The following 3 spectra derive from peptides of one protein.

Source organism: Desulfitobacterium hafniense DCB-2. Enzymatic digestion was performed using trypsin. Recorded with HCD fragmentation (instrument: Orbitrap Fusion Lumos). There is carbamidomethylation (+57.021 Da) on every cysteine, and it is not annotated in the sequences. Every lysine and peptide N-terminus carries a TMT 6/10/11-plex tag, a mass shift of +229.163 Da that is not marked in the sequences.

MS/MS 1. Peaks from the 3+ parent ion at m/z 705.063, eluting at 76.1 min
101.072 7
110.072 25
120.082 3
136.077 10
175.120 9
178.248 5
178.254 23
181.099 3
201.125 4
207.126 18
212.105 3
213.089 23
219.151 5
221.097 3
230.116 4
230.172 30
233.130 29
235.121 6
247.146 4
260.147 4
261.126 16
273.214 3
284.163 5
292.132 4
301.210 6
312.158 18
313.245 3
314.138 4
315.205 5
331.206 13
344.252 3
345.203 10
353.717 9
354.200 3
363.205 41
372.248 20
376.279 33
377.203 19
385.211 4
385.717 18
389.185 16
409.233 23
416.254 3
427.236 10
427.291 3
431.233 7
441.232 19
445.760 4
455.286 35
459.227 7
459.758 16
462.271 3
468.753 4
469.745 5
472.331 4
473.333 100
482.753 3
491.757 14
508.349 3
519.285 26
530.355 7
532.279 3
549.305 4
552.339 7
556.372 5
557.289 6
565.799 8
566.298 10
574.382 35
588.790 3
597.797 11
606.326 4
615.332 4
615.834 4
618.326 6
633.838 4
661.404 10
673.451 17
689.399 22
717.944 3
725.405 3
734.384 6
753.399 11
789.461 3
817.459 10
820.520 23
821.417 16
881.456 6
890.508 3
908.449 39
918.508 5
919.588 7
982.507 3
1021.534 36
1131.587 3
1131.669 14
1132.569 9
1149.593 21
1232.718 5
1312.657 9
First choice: AAM(ox)PHQTPDVFVTPK
Estimated probability: 99%
Assigned peaks:
immonium Q: 101.07
immonium H: 110.07
immonium F: 120.08
tag ion: 230.17
a1: 273.21
b1: 301.21
int. PDV: 312.16
int. TPD: 314.14
a2: 344.25
b2: 372.25
y1: 376.28
b5++: 377.20
b6++: 441.23
b3-CH4SO: 455.29
int. PDVF: 459.23
y2: 473.33
b7-H2O++: 482.75
b7++: 491.76
b3: 519.29
b4-CH4SO: 552.34
y3-H2O: 556.37
y3: 574.38
b9-H2O++: 588.79
b9++: 597.80
y4: 673.45
b5-CH4SO: 689.40
a5: 725.41
b5: 753.40
b6-CH4SO: 817.46
y5: 820.52
b6: 881.46
b7-CH4SO: 918.51
y6: 919.59
b7: 982.51
y8: 1131.67
y9: 1232.72

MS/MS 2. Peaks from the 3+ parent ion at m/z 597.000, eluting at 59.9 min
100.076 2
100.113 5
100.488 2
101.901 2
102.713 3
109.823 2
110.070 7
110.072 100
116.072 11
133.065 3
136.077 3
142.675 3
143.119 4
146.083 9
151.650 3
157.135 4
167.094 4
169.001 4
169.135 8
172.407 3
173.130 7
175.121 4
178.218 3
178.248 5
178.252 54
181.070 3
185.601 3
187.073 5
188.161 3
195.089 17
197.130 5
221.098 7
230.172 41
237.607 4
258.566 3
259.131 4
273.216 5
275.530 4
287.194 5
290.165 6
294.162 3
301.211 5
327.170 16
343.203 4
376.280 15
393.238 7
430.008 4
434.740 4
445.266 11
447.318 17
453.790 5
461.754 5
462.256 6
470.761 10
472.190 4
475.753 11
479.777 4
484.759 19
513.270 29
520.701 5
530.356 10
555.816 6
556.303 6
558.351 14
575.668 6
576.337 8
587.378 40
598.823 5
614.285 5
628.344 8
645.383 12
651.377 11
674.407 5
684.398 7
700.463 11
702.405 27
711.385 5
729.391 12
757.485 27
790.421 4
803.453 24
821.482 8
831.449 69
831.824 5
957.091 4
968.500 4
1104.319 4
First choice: GGTLSGEHGIGM(ox)AK
Estimated probability: 99%
Assigned peaks:
immonium H: 110.07
int. HG-CO: 167.09
int. GE: 187.07
int. HG: 195.09
tag ion: 230.17
b1: 287.19
y1: 376.28
b3: 445.27
y2: 447.32
b8-H2O++: 475.75
y7++: 479.78
b8++: 484.76
b9++: 513.27
a4: 530.36
b4: 558.35
p-CH4SO+++: 575.67
y4-CH4SO: 587.38
b5: 645.38
y4: 651.38
a6: 674.41
b6-H2O: 684.40
y5-CH4SO: 700.46
b6: 702.41
y6-CH4SO: 757.49
a7: 803.45
y6: 821.48
b7: 831.45

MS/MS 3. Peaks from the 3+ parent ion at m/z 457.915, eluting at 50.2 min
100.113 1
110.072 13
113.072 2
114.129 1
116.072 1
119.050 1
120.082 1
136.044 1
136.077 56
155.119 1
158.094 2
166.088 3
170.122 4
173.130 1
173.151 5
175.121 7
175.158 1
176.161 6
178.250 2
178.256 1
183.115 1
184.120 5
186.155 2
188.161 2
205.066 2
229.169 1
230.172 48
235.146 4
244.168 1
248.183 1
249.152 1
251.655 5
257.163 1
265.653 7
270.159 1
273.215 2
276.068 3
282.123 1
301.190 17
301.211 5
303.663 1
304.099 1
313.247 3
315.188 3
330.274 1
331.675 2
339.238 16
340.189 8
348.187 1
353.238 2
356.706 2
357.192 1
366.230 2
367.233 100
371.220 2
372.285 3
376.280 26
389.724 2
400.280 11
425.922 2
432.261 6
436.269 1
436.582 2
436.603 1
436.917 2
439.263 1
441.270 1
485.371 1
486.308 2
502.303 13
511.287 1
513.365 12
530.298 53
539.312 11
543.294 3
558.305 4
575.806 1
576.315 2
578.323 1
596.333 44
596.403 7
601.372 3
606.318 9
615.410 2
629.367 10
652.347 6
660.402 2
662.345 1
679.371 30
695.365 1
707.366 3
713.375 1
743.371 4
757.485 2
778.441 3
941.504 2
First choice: HYVM(ox)GM(diox)K
Estimated probability: 90%
Assigned peaks:
immonium H: 110.07
immonium Y: 136.08
b1++: 184.12
int. M(ox)G: 205.07
tag ion: 230.17
b2++: 265.65
y2++: 270.16
b3++: 315.19
a1: 339.24
b1: 367.23
y1: 376.28
p-CH4SO+++: 436.58
p-CH4SO+++ iso1: 436.92
a2: 502.30
b2: 530.30
y2: 539.31
y3-H2O: 578.32
y3: 596.33
a3: 601.37
b3: 629.37
y4-CH4SO: 679.37
y4: 743.37
y5-CH4SO: 778.44
y6-CH4SO: 941.50

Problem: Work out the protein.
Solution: FAD linked oxidase domain protein (Dhaf_4518, B8FWM1).

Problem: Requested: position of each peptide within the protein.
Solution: AAMPHQTPDVFVTPK (35-49), HYVMGMK (163-169), GGTLSGEHGIGMAK (411-424).

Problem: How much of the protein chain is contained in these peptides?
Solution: Of 462 residues, they cover 36 (8%).